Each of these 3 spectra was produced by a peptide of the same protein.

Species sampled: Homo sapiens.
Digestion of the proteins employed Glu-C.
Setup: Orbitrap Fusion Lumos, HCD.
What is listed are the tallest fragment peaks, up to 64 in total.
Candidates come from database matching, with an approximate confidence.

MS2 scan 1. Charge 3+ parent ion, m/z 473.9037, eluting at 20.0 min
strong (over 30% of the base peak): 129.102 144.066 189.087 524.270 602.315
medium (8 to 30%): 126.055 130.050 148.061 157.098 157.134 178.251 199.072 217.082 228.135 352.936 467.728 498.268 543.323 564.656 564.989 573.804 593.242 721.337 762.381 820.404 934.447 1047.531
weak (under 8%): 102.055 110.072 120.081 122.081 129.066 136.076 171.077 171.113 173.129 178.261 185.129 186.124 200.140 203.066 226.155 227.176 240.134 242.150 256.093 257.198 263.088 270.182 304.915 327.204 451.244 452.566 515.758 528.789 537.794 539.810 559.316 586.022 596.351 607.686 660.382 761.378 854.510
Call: DTGVLNVKKN[+0.9840]SDE, confident, 98%
Assignments: 102.055 -> immonium E; 130.050 -> y1-H2O; 148.061 -> y1; 189.087 -> a2; 199.072 -> b2-H2O; 217.082 -> b2; 256.093 -> b3-H2O; 263.088 -> y2; 270.182 -> internal-GVL; 327.204 -> internal-VLN; 467.728 -> y8^2+; 515.758 -> y9-NH3^2+; 524.270 -> y9^2+; 573.804 -> y10^2+; 593.242 -> y5; 602.315 -> y11^2+; 721.337 -> y6; 820.404 -> y7; 934.447 -> y8; 1047.531 -> y9

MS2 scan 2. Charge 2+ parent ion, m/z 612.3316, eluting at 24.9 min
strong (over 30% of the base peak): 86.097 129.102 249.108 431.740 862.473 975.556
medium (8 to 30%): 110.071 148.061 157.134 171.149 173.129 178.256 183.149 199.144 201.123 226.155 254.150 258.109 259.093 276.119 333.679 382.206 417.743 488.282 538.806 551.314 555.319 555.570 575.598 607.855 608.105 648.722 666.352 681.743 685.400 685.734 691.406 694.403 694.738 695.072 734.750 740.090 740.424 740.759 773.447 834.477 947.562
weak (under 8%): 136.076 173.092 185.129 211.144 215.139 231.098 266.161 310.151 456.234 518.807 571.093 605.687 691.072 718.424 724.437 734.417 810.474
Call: HAVRMAPVITE, confident, 99%
Assignments: 86.097 -> immonium L/I; 110.071 -> immonium H; 148.061 -> y1; 231.098 -> y2-H2O; 249.108 -> y2; 333.679 -> b6^2+; 382.206 -> b7^2+; 431.740 -> b8^2+; 488.282 -> b9^2+; 538.806 -> b10^2+; 666.352 -> b6; 834.477 -> a8; 862.473 -> b8; 947.562 -> a9; 975.556 -> b9

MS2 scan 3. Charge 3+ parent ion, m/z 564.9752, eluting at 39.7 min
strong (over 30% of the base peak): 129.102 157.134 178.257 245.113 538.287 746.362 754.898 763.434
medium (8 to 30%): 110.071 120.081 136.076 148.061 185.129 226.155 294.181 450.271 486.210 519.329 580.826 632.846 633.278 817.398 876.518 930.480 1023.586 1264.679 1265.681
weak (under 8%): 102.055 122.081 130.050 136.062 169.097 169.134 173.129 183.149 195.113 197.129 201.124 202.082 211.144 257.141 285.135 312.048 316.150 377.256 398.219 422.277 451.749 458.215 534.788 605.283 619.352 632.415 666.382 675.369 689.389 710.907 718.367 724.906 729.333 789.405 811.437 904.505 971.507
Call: ALSNFHFIPKPPVPE, confident, 99%
Assignments: 102.055 -> immonium E; 110.071 -> immonium H; 120.081 -> immonium F; 130.050 -> y1-H2O; 148.061 -> y1; 157.134 -> a2; 169.134 -> internal-PV-CO; 173.129 -> internal-LS-CO; 183.149 -> internal-IP-CO; 185.129 -> b2; 195.113 -> internal-PP; 197.129 -> internal-PV; 201.124 -> internal-LS; 202.082 -> internal-SN; 211.144 -> internal-IP; 226.155 -> internal-PK; 245.113 -> y2; 257.141 -> internal-FH-CO; 285.135 -> internal-FH; 294.181 -> internal-PPV; 398.219 -> internal-HFI; 422.277 -> internal-KPPV; 486.210 -> internal-SNFH; 519.329 -> internal-PKPPV; 538.287 -> y5; 580.826 -> y10^2+; 666.382 -> y6; 675.369 -> b12^2+; 724.906 -> b13^2+; 754.898 -> y13^2+; 763.434 -> y7; 789.405 -> a7; 811.437 -> y14^2+; 817.398 -> b7; 876.518 -> y8; 930.480 -> b8; 1023.586 -> y9

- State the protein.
  U3 small nucleolar ribonucleoprotein protein MPP10 (MPHOSPH10, O00566).

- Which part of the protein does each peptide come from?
  DTGVLNVKKNSDE (343-355), HAVRMAPVITE (409-419), ALSNFHFIPKPPVPE (509-523).

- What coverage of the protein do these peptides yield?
  That is 39 of 681 residues, so 6%.